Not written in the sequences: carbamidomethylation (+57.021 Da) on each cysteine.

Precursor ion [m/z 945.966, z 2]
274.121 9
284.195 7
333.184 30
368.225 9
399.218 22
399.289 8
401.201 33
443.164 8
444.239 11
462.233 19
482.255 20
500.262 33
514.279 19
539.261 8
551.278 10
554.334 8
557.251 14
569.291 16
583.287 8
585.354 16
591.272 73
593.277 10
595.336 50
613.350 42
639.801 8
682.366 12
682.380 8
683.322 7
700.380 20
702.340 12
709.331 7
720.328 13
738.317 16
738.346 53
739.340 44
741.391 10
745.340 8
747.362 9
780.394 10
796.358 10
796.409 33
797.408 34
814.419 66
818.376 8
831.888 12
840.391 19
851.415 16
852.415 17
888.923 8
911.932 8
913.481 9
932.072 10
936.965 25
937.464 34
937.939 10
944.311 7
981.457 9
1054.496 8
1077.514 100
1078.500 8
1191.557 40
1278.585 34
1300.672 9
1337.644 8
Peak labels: 333.184 y2, 462.233 y3, 591.272 y4, 738.346 y5, 851.415 y6, 1077.514 y8, 539.261 y8 2+, 1191.557 y9, 1278.585 y10, 639.801 y10 2+, 284.195 b3, 399.218 b4, 500.262 b5, 613.350 b6, 700.380 b7, 814.419 b8, 1300.672 b12, 720.328 y5-H2O, 482.255 b5-H2O, 595.336 b6-H2O, 682.380 b7-H2O, 796.409 b8-H2O, 797.408 b8-NH3, 585.354 a6, 936.965 prec-H2O 2+, 937.464 prec-NH3 2+, 401.201 internal ADTL
Top candidate: IVADTLSNPELFEEWK
Confidence: 0.99
Modified residues: none
Molecular formula: C87H131N19O28
Theoretical neutral mass: 1889.9411 Da
Explained intensity: 67%
Bonds covered: 11 of 15
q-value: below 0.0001
Observed mass: 1889.917 Da
Order not shown by the fragments: I1-A3, P9-E10, W15-K16

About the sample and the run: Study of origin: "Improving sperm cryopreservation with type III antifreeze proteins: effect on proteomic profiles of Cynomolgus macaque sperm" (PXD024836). Sample conditions: organism: Macaca fascicularis; material: sperm. The enzyme used for digestion was trypsin. Instrument = timsTOF Pro.